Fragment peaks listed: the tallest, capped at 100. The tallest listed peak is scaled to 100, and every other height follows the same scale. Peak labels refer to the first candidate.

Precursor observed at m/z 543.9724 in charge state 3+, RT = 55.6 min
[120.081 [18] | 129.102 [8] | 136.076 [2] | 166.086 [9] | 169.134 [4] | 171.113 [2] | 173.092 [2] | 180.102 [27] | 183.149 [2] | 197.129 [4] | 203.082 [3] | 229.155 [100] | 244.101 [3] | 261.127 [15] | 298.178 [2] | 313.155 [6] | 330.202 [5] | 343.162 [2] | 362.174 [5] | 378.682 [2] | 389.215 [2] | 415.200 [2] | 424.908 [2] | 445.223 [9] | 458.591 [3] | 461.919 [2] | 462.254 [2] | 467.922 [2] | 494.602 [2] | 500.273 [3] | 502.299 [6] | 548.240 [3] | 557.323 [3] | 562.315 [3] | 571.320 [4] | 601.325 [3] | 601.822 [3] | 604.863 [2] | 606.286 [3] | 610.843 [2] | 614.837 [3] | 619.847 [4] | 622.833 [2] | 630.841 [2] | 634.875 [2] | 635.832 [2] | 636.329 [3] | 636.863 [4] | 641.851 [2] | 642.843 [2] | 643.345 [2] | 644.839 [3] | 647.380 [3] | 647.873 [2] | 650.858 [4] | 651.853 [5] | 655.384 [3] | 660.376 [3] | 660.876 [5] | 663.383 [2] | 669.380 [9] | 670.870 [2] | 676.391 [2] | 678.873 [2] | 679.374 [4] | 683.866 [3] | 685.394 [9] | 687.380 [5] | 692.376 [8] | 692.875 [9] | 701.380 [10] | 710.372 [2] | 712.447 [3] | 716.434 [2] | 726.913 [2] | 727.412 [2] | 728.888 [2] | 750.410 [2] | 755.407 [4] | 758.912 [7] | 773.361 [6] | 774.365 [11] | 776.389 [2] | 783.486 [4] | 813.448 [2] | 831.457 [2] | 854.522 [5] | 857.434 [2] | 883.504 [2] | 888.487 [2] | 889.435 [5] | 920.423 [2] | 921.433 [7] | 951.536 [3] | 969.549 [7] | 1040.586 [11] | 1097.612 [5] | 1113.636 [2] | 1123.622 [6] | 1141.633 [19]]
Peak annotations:
229.155  y_2
330.202  y_3
634.875  y_12++
685.394  y_13++
758.912  y_14++
261.127  b_2
362.174  b_3
548.240  b_5
601.325  b_11++
650.858  b_12++
701.380  b_13++
676.391  y_13-H2O++
726.913  y_14-CH4SO++
197.129  b_2-CH4SO
298.178  b_3-CH4SO
415.200  b_4-H2O
641.851  b_12-H2O++
692.376  b_13-H2O++
601.822  b_11++ M+1
692.875  b_13-H2O++ M+1
727.412  y_14-CH4SO++ M+1
Proposed sequence: LM[Oxidation]TADAAKRLNVTPL, probability 99%
Mods: oxidation on M2; Calculated monoisotopic mass: 1628.8920 Da; Cleavages seen: 7 of 14; Source protein: Acetyl-CoA acetyltransferase, mitochondrial (ACAT1, P24752); Order taken from the database: A4-D5, A6-N11, P14-L15

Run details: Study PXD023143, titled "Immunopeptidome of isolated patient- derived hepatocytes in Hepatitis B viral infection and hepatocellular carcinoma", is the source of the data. The analysed material came from Homo sapiens. Sample details: extract: HLA-I bound peptides (immunoprecipitation). Sample preparation did not include digestion with a protease. Run on Orbitrap Fusion Lumos, fragmented with HCD.